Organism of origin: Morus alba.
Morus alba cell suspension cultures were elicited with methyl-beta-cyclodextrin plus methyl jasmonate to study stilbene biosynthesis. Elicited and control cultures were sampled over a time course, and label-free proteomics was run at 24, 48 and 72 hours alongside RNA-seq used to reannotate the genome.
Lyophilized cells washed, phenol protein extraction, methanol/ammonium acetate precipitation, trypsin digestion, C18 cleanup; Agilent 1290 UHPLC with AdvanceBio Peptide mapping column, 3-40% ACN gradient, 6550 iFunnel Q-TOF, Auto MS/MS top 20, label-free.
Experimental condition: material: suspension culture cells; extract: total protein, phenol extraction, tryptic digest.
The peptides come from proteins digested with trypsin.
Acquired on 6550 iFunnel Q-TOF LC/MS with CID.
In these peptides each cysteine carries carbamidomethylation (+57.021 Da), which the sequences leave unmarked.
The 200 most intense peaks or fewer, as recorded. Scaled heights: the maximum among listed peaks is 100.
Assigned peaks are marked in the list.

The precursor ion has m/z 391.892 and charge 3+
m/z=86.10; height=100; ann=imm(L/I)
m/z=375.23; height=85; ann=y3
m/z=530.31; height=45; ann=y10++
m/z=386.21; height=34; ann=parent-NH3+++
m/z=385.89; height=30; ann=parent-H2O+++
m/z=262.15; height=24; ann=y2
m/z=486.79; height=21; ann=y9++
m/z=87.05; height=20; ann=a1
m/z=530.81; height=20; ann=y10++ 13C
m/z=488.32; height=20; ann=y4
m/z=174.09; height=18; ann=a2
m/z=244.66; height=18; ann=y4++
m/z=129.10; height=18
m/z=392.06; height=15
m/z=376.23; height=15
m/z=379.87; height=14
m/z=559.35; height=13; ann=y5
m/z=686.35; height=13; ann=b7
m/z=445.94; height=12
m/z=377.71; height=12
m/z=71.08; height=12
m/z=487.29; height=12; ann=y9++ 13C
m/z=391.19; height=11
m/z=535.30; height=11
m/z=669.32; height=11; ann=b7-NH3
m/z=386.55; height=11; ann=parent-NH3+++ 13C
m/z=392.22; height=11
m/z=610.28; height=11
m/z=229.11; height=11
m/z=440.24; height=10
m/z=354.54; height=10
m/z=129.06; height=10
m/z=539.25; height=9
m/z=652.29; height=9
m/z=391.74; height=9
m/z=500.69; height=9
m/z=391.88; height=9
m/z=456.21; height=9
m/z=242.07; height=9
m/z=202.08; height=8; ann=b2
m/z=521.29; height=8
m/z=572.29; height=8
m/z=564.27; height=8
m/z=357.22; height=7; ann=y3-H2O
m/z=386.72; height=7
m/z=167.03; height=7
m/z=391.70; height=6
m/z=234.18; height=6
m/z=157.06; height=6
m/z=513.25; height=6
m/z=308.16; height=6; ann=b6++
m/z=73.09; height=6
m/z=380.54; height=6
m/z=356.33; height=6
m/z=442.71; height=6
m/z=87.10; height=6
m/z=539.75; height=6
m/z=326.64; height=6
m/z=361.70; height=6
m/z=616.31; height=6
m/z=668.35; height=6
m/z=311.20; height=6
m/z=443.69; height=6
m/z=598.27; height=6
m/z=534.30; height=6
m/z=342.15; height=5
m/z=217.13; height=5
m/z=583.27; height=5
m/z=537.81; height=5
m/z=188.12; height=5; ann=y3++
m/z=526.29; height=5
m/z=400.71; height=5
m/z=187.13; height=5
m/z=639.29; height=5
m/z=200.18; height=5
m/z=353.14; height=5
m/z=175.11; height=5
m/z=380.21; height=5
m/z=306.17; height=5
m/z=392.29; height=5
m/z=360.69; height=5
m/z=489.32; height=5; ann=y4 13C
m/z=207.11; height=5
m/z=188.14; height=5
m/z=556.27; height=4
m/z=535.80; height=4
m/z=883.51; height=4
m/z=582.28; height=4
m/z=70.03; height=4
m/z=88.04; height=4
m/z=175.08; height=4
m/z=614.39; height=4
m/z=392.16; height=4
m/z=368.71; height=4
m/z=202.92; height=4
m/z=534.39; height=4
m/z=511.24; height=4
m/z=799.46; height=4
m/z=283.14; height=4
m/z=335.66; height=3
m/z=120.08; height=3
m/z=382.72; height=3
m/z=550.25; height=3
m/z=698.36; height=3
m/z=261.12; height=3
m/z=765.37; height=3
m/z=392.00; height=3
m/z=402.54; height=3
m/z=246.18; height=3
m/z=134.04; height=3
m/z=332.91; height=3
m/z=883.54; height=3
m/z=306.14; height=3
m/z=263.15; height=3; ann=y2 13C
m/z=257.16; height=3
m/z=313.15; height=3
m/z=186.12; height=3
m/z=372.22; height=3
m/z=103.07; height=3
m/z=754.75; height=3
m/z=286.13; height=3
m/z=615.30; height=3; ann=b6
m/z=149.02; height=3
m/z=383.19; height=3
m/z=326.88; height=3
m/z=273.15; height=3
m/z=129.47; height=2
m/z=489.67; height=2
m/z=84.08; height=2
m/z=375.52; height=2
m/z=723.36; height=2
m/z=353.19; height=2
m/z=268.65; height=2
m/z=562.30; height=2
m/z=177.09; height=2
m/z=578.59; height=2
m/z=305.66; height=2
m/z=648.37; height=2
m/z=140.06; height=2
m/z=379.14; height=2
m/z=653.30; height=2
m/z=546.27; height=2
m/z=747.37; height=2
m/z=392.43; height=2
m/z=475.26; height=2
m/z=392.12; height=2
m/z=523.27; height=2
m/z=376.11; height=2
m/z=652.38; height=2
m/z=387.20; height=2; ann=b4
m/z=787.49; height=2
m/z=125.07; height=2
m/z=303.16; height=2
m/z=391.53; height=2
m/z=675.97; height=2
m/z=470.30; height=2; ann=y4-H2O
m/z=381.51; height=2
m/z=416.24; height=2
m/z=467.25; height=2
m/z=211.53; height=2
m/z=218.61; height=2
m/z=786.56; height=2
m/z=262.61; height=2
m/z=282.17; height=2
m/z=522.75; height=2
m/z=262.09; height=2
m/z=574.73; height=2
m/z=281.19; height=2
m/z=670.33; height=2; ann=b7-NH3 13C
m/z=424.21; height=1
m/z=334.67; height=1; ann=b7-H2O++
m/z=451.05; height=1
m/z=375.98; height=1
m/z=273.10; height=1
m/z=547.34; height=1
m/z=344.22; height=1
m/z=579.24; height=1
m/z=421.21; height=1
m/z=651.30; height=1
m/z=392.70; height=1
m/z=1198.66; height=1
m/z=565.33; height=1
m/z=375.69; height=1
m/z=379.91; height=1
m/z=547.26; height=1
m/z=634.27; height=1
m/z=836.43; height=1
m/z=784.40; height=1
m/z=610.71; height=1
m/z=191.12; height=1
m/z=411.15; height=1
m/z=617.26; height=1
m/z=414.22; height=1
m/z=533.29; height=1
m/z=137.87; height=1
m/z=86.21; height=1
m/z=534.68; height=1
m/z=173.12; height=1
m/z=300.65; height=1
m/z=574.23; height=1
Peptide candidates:
1. NSGKLDALLSR	almost certain
Modified residues: none | Monoisotopic mass: 1172.6513 Da | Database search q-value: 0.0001 | Protein match: UTP--glucose-1-phosphate uridylyltransferase (L484_007784, W9S3E1) | Residues: 209-219 | Precursor neutral mass: 1172.654 Da